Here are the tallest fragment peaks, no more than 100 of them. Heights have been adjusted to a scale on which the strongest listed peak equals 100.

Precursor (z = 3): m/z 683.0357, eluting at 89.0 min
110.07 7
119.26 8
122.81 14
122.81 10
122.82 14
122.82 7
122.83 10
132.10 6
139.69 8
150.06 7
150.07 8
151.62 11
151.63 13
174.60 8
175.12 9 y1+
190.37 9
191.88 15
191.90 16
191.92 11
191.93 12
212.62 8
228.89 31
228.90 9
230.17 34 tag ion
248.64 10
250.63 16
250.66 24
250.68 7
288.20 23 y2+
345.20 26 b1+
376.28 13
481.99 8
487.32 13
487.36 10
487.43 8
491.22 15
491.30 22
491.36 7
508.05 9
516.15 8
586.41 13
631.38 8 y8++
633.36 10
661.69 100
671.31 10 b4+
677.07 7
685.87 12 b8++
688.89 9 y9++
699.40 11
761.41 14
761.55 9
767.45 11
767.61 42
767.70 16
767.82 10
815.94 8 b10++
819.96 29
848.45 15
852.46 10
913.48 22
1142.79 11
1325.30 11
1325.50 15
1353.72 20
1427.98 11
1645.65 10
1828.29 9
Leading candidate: [+229.1629]-DPNDDK[+229.1629]NIIM[+15.9949]EIR
P(correct): 90%
Other possibilities: none in contention
Chemical formula: C81[13C]8H149N21[15N]2O29S
Error: +1.5 ppm
Bond coverage: 7 of 12
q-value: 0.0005
Protein match: Peptide chain release factor 1 (prfA, A0A180AVV9)
Protein's organism: Lacticaseibacillus rhamnosus
Order not fixed by the main ion series: P2-D4, K6-I8, I9-M10

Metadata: The sample under study is from Lacticaseibacillus rhamnosus. Experimental condition: strain: BS-Pro-8 (KCTC 15876BP); material: bacterial vesicles (extracellular vesicles and cell-derived vesicles, pooled); method: TMT 6-plex, nano-LC C18, Orbitrap Exploris 480; tmt channels: extracellular vesicles and cell-derived vesicles. For digestion, trypsin was used. Fragmentation: HCD.